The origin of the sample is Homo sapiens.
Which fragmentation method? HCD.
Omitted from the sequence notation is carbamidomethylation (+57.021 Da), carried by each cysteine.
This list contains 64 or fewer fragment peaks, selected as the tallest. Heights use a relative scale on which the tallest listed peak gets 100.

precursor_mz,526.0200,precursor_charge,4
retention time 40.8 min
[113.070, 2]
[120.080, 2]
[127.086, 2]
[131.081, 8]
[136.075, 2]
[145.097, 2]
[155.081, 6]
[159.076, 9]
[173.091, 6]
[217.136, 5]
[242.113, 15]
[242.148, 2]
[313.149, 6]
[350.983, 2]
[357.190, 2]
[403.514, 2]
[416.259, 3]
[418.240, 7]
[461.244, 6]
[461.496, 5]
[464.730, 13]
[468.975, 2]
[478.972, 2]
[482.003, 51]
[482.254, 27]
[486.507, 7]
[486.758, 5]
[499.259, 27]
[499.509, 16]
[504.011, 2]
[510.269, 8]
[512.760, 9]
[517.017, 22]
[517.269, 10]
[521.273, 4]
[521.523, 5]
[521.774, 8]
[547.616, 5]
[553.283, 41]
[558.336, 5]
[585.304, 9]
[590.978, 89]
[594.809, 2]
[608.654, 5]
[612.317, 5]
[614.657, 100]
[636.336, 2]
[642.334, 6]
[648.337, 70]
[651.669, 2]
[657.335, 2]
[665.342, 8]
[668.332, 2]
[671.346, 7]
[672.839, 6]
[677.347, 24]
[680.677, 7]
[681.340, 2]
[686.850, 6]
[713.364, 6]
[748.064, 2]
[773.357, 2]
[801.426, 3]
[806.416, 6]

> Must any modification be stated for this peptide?
No, nothing to report.

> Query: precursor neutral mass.
2100.051 Da, from (m/z − 1.00728) × 4.

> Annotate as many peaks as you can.
mz,ion
418.240,y4
612.317,y6
713.364,y7
357.190,y7²⁺
464.730,y9²⁺
521.273,y10²⁺
594.809,y11²⁺
686.850,y13²⁺
510.269,y14³⁺
553.283,y15³⁺
590.978,y16³⁺
614.657,y17³⁺
461.244,y17⁴⁺
648.337,y18³⁺
486.507,y18⁴⁺
677.347,y19³⁺
159.076,b2
512.760,y10-NH3²⁺
242.113,b3-H2O
313.149,b4-H2O
131.081,a2
521.523,precursor-H2O⁴⁺
145.097,int(TA-CO)
155.081,int(TA-H2O)
173.091,int(TA)
120.080,imm F
461.496,y17⁴⁺+i
486.758,y18⁴⁺+i
521.774,precursor-H2O⁴⁺+i

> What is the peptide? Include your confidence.
ASTALERPSFLSQTGHGVSR, probability 0.90